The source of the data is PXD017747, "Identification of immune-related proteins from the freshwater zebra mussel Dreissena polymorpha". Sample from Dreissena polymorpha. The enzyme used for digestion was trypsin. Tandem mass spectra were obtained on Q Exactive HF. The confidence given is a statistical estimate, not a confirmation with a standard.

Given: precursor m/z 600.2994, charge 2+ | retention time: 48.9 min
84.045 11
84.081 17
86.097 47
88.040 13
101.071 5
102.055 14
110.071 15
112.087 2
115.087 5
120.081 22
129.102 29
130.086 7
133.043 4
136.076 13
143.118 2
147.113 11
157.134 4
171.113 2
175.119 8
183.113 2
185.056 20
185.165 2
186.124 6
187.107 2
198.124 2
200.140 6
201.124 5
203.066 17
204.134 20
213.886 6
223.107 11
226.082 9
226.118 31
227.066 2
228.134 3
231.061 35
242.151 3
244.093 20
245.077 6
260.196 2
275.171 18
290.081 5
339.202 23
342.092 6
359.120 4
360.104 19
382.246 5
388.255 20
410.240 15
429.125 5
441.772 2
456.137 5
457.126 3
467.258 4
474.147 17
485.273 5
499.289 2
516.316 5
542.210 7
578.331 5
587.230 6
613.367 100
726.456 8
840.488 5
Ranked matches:
* DDENIPQLAGK (0.99)
Modified residues: none
Bonds covered: 9 of 10
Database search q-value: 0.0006
Species: Dreissena polymorpha
Cleavage: one end was not made by the enzyme
Fragment assignments: 84.045 imm. E-H2O, 84.081 imm. K-NH3, 86.097 imm. L/I, 88.040 a1, 101.071 imm. Q, 102.055 imm. E, 129.102 y1-H2O, 130.086 y1-NH3, 147.113 y1, 186.124 y2-H2O, 187.107 y2-NH3, 198.124 int. PQ-CO, 200.140 int. NI-CO, 203.066 a2, 204.134 y2, 226.082 int. EN-H2O, 226.118 int. PQ, 227.066 int. DE-H2O, 228.134 int. NI, 231.061 b2, 242.151 int. QL, 244.093 int. EN, 245.077 int. DE, 275.171 y3, 339.202 int. IPQ, 342.092 b3-H2O, 359.120 int. DEN, 360.104 b3, 388.255 y4, 410.240 int. PQLA, 456.137 b4-H2O, 467.258 int. PQLAG, 474.147 b4, 485.273 y9^2+, 499.289 y5-NH3, 516.316 y5, 587.230 b5, 613.367 y6, 726.456 y7, 840.488 y8